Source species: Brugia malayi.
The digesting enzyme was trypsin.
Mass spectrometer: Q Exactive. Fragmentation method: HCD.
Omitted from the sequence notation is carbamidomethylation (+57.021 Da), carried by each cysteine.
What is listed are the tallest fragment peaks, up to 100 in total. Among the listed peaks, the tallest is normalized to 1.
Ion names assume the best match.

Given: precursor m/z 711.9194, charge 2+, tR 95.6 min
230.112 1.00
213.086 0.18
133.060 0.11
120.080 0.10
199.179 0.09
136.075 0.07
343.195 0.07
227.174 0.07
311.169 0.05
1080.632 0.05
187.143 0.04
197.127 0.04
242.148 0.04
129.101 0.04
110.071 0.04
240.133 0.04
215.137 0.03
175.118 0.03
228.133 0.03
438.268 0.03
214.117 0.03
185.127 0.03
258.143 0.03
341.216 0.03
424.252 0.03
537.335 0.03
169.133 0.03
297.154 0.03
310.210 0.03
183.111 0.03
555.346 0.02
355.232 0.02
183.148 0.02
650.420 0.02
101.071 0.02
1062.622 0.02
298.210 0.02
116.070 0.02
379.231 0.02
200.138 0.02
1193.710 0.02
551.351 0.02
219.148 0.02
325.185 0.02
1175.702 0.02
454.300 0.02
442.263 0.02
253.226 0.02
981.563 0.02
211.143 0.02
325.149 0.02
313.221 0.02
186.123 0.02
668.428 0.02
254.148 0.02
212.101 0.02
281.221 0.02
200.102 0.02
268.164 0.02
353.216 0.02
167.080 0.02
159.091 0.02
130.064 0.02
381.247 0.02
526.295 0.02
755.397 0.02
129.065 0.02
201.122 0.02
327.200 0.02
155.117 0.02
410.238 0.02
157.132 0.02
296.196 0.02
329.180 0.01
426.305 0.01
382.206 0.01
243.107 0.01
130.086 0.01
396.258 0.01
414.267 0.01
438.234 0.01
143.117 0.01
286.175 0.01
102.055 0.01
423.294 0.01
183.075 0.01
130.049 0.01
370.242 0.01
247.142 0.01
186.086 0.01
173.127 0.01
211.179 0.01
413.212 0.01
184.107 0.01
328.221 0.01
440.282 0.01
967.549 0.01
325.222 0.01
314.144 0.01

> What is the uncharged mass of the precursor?
The m/z less the proton mass (1.00728), all multiplied by 2, is 1421.824 Da.

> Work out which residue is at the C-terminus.
N (asparagine).

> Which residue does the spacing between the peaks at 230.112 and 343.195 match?
Gap 113.083: leucine or isoleucine (L/I), residue mass 113.084.

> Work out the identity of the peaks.
mz,ion
133.060,y1+
230.112,y2+
343.195,y3+
442.263,y4+
755.397,y8+
227.174,b2+
298.210,b3+
355.232,b4+
454.300,b5+
555.346,b6+
668.428,b7+
981.563,b11+
1080.632,b12+
1193.710,b13+
212.101,y2-H2O+
213.086,y2-NH3+
325.185,y3-H2O+
424.252,y4-H2O+
537.335,b6-H2O+
650.420,b7-H2O+
1062.622,b12-H2O+
1175.702,b13-H2O+
199.179,a2+
426.305,a5+
129.065,int(AG)
157.132,int(LA-CO)
173.127,int(VT-CO)
183.111,int(VT-H2O)
183.148,int(LP-CO)
185.127,int(LA)
186.086,int(QG)
187.143,int(TI-CO)
197.127,int(TI-H2O)
200.102,int(AQ)
201.122,int(VT)
211.143,int(LP)
214.117,int(GGV)
215.137,int(TI)
228.133,int(AGV)
240.133,int(GVT-H2O)
242.148,int(LAG)
243.107,int(QGG)
258.143,int(GVT)
268.164,int(TIA-H2O)
286.175,int(TIA)
310.210,int(VLP)
314.144,int(AQGG)
327.200,int(GGVL)
329.180,int(AGVT)
341.216,int(LAGV)
101.071,imm(Q)

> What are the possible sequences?
LLAGVTIAQGGVLPN
Posterior probability: 99%

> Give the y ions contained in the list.
y1, y2, y3, y4 and y8.

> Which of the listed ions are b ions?
b2, b3, b4, b5, b6, b7, b11, b12 and b13.